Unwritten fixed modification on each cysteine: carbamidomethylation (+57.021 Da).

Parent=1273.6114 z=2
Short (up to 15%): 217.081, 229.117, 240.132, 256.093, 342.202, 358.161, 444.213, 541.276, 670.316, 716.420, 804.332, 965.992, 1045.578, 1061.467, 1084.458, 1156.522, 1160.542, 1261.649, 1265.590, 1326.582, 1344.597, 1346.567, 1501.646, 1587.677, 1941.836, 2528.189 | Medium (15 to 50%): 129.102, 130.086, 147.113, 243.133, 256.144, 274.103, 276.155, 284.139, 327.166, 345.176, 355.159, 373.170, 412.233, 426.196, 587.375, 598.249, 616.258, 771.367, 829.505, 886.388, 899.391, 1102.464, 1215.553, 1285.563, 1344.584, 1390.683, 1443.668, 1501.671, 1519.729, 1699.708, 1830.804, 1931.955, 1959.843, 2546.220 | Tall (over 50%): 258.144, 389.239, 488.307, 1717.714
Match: ESGVAGDPWKEETDTDLEVVLEK
Estimated probability: 0.99
Mods: none
Explained intensity: 76%
Cleavages seen: 17 of 22
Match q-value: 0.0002
Precursor neutral mass: 2545.208 Da
Peak assignments: y1-H2O (129.102) | y1-NH3 (130.086) | y1 (147.113) | b2 (217.081) | internal DL (229.117) | internal LE (243.133) | b3-H2O (256.093) | internal PW-CO (256.144) | y2-H2O (258.144) | b3 (274.103) | y2 (276.155) | internal PW (284.139) | internal LEV (342.202) | a4 (345.176) | b4-H2O (355.159) | internal DLE (358.161) | b4 (373.170) | y3 (389.239) | internal PWK (412.233) | b5-H2O (426.196) | b5 (444.213) | y4 (488.307) | internal PWKE (541.276) | y5 (587.375) | b7-H2O (598.249) | b7 (616.258) | internal PWKEE (670.316) | y6 (716.420) | internal PWKEET (771.367) | y7 (829.505) | b9 (899.391) | y16^2+ (965.992) | y9 (1045.578) | b11 (1156.522) | y11 (1261.649) | b12 (1285.563) | y12 (1390.683) | b14 (1501.646) | y13 (1519.729) | b16-H2O (1699.708) | b16 (1717.714) | b17 (1830.804) | b18-H2O (1941.836) | b18 (1959.843) | prec (2546.220)

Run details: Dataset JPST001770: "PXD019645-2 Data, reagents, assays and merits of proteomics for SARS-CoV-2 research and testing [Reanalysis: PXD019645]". The digest was prepared with trypsin. MS used: Orbitrap Fusion Lumos.